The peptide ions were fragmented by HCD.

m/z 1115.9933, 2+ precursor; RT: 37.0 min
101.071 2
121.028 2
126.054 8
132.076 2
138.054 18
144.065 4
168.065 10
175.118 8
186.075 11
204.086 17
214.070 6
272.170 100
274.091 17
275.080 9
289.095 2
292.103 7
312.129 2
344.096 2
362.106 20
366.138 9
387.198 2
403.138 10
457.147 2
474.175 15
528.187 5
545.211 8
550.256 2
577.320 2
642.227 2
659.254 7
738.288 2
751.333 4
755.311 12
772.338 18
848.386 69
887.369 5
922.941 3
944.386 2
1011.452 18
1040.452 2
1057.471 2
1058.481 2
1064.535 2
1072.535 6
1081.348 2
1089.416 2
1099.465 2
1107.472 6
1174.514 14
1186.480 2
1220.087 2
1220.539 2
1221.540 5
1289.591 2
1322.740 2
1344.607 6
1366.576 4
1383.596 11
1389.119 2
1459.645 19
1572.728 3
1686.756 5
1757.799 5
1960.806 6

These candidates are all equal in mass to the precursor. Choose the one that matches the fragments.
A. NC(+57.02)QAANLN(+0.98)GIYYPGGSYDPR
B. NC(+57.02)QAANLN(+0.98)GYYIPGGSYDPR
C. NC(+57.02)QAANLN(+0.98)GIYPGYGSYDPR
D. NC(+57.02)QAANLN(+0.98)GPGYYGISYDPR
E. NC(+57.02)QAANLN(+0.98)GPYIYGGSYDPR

NC(+57.02)QAANLN(+0.98)GIYYPGGSYDPR, labeled A. Matched b and y ion counts: 24 for A, 21 for B, 21 for C, 17 for D and 18 for E.

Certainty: 0.99
Annotated peaks:
- y(2), 272.170
- y(8), 848.386
- y(13), 1459.645
- b(7), 772.338
- y(9), 1011.452
- b(4), 474.175
- y(10), 1174.514
- b(7)-NH3, 755.311
- b(12), 1383.596
- b(3), 403.138
- b(2), 275.080
- y(1), 175.118
- b(5), 545.211
- b(6), 659.254
- parent-NH3^2, 1107.472
- y(12), 1344.607
- b(8), 887.369
- b(5)-NH3, 528.187
- y(15), 1686.756
- y(16), 1757.799
- y(7), 751.333
- b(12)-NH3, 1366.576
- y(14), 1572.728
- b(6)-NH3, 642.227
- b(9), 944.386
- y(3), 387.198
- b(11), 1220.539
- b(10)+i, 1058.481
- int. C(+57.02)Q, 289.095
- y(4), 550.256
- b(10), 1057.471
- imm Q, 101.071
- b(4)-NH3, 457.147
- b(10)-NH3, 1040.452